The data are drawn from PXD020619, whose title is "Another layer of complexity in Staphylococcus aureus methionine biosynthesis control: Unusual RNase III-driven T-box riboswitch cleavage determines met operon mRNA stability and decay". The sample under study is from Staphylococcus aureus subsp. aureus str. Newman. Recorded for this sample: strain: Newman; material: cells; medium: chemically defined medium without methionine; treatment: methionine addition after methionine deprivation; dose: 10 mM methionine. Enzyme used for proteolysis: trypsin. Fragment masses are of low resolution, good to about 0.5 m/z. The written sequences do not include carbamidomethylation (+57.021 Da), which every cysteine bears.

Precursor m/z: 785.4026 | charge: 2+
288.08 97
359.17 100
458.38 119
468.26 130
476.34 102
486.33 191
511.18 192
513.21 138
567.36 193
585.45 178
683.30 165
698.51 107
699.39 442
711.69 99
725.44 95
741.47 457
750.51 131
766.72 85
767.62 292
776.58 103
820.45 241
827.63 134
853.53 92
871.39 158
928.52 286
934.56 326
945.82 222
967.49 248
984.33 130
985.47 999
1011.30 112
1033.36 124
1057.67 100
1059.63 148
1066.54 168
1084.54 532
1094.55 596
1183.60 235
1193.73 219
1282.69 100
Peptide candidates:
#1 SSIVVVGTQWGDEGK(+8) [0.99]
Modified residues: a heavy SILAC label on K15
Calculated monoisotopic mass: 1568.7926 Da
Error: -1.2 ppm
Explained intensity: 56%
Bonds covered: 8 of 14
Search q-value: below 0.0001
Precursor neutral mass: 1568.791 Da
Order taken from the database: T8-Q9, G11-K15
Interpreted peaks: b3 288.08, a4 359.17, a5 458.38, b5-H2O 468.26, b5 486.33, y5 513.21, b6-H2O 567.36, b6 585.45, y13(2+) 698.51, y6 699.39, b8-H2O 725.44, p-H2O(2+) 776.58, b9-H2O 853.53, b9 871.39, y8 928.52, y9-H2O 967.49, y9 985.47, b10 1057.67, y10-H2O 1066.54, y10 1084.54, y11 1183.60, y12 1282.69